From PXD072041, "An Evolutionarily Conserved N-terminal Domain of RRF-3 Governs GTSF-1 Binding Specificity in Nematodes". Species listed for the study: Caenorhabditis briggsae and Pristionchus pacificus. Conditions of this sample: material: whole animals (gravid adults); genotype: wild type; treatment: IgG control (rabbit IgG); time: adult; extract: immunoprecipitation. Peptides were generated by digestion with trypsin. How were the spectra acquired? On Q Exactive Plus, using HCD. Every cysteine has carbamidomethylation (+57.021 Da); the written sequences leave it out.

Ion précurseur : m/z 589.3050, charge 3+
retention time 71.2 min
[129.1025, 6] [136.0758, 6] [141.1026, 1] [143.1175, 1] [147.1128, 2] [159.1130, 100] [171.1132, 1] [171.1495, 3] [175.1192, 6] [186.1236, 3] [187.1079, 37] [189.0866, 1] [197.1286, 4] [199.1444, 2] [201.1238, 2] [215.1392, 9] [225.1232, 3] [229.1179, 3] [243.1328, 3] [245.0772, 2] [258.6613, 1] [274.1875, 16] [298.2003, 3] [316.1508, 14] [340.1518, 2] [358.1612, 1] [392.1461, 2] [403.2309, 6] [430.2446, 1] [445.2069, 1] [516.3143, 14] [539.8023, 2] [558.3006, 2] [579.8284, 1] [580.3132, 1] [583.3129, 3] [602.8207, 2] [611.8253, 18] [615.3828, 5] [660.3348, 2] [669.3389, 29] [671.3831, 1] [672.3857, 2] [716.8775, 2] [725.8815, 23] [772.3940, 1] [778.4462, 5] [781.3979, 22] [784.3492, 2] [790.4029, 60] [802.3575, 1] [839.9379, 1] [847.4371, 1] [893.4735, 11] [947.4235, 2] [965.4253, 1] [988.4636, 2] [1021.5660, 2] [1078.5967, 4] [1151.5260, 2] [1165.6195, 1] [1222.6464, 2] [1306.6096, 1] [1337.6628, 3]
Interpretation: SVEIDGSGKDYVLEVR [99%]
Modifications: none
Formula: C76H124N20O28
Error: +2.1 ppm
Matched intensity: 90%
Backbone bonds with an ion: 15 of 15
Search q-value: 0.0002
Source protein: Fibronectin type-III domain-containing protein (WBGene00107389, A0A8R1UDF7)
Measured neutral mass: 1764.893 Da
Order not shown by the fragments: none
Peak assignments: immonium Y 136.0758; a2 159.1130; y1 175.1192; GK internal 186.1236; b2 187.1079; VE-CO internal 201.1238; EI-CO internal 215.1392; EI-H2O internal 225.1232; VE internal 229.1179; EI internal 243.1328; y4++ 258.6613; y2 274.1875; b3 316.1508; EID-H2O internal 340.1518; EID internal 358.1612; y3 403.2309; y4 516.3143; y9++ 539.8023; y10++ 583.3129; y11-H2O++ 602.8207; y11++ 611.8253; y5 615.3828; y12-H2O++ 660.3348; y12++ 669.3389; y13-H2O++ 716.8775; y13++ 725.8815; y6 778.4462; y14-H2O++ 781.3979; y14++ 790.4029; y15++ 839.9379; y7 893.4735; b10 988.4636; y8 1021.5660; y9 1078.5967; b11 1151.5260; y10 1165.6195; y11 1222.6464; y12 1337.6628